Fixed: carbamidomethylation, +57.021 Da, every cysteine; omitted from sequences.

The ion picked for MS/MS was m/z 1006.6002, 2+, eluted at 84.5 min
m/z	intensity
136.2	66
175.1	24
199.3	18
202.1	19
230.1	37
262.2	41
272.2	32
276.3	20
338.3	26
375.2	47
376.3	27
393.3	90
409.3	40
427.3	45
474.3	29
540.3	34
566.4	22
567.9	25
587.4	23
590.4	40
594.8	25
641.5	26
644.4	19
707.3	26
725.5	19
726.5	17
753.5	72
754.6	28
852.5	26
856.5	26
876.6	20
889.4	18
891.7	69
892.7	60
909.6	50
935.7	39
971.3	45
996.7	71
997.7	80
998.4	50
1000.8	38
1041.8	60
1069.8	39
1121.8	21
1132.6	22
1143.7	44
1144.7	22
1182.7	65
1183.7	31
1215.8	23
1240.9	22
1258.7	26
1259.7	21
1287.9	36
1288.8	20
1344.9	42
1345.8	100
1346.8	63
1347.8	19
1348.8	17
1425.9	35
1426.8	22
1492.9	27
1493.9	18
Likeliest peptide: (+42.01)-SLLALQGPLAAPVLQHLTK, 0.30; else something unlisted, 0.70
Assignments:
136.2	66	n/a
175.1	24	n/a
199.3	18	n/a
202.1	19	n/a
230.1	37	n/a
262.2	41	n/a
272.2	32	n/a
276.3	20	n/a
338.3	26	b3-H2O
375.2	47	n/a
376.3	27	n/a
393.3	90	n/a
409.3	40	b4-H2O
427.3	45	b4
474.3	29	n/a
540.3	34	b5
566.4	22	n/a
567.9	25	n/a
587.4	23	n/a
590.4	40	n/a
594.8	25	n/a
641.5	26	n/a
644.4	19	y12²⁺
707.3	26	n/a
725.5	19	b7
726.5	17	n/a
753.5	72	n/a
754.6	28	n/a
852.5	26	n/a
856.5	26	n/a
876.6	20	y17-H2O²⁺
889.4	18	n/a
891.7	69	n/a
892.7	60	n/a
909.6	50	n/a
935.7	39	y8 or b9
971.3	45	n/a
996.7	71	n/a
997.7	80	parent-H2O²⁺
998.4	50	n/a
1000.8	38	n/a
1041.8	60	n/a
1069.8	39	n/a
1121.8	21	n/a
1132.6	22	n/a
1143.7	44	n/a
1144.7	22	n/a
1182.7	65	n/a
1183.7	31	n/a
1215.8	23	n/a
1240.9	22	n/a
1258.7	26	n/a
1259.7	21	n/a
1287.9	36	y12
1288.8	20	y12+i
1344.9	42	y13
1345.8	100	n/a
1346.8	63	n/a
1347.8	19	n/a
1348.8	17	n/a
1425.9	35	n/a
1426.8	22	n/a
1492.9	27	n/a
1493.9	18	n/a

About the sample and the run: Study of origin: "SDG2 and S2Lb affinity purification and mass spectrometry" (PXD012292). Sample from Arabidopsis thaliana. Affinity purification-mass spectrometry was used to identify proteins interacting with the Arabidopsis histone H3K4 methyltransferase SDG2 and the COMPASS-like subunit S2Lb. Immunoprecipitates from myc-SDG2 and S2Lb-GFP expressing seedlings were compared with wild-type seedling controls across biological replicates. The sample: material: seedlings; time: 10 days old. Proteins were subjected to digestion with trypsin. What were the spectra measured on? Orbitrap Fusion. Fragments were measured at unit resolution, so match them within 0.5 m/z.